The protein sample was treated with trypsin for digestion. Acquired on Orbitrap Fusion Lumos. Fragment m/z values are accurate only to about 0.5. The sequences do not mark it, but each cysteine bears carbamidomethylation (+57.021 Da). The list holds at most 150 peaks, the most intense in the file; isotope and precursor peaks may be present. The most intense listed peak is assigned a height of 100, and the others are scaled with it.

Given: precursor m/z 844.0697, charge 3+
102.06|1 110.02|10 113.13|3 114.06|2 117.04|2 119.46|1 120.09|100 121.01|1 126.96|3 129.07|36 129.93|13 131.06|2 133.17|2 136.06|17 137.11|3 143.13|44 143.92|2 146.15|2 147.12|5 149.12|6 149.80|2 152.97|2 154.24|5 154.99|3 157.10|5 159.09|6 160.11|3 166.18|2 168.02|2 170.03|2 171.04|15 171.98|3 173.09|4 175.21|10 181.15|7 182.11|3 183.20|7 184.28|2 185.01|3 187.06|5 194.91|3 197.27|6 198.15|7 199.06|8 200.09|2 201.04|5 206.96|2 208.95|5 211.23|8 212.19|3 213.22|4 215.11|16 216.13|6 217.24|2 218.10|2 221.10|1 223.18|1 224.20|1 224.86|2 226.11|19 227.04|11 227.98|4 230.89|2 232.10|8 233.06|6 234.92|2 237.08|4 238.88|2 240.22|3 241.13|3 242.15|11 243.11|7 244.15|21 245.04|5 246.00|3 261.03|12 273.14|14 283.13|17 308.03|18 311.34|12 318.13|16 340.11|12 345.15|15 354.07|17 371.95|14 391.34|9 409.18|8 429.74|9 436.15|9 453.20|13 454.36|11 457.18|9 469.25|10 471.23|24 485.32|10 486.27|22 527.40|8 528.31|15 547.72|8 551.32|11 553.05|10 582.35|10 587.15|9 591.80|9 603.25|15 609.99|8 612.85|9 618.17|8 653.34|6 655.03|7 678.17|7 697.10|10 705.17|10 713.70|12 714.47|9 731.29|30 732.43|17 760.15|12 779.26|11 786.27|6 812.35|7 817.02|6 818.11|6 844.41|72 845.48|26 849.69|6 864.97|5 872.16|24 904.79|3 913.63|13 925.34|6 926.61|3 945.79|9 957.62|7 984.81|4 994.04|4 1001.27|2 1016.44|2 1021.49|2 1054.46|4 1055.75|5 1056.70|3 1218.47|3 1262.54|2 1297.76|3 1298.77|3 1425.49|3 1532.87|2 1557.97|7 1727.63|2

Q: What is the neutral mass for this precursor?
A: With 1.00728 as the proton mass, (m/z − 1.00728) × 3 = 2529.187 Da.

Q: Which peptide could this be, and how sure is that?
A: GLFYCM[Oxidation]WMQDKPLLQEELGR
Confidence: 90%
Other possibilities: GLFYCMWM[Oxidation]QDKPLLQEELGR [5%]

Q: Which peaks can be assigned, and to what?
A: 175.21 y1 | 232.10 y2 | 345.15 y3 | 173.09 y3++ | 603.25 y5 | 731.29 y6 | 957.62 y8 | 1054.46 y9 | 591.80 y10++ | 1297.76 y11 | 713.70 y12++ | 872.16 y14++ | 945.79 y15++ | 171.04 b2 | 318.13 b3 | 157.10 y1-H2O | 215.11 y2-NH3 | 457.18 y4-NH3 | 143.13 a2 | 453.20 a4 | 779.26 y13++ or b12-NH3++ | 120.09 immonium F | 136.06 immonium Y | 159.09 immonium W | 732.43 y6 M+1

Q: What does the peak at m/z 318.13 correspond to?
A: For m/z 318.13, the assignment is b3: the first 3 residues (GLF), charge 1+.

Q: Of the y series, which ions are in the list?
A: y1, y2, y3, y5, y6, y8, y9, y10, y11, y12, y14 and y15.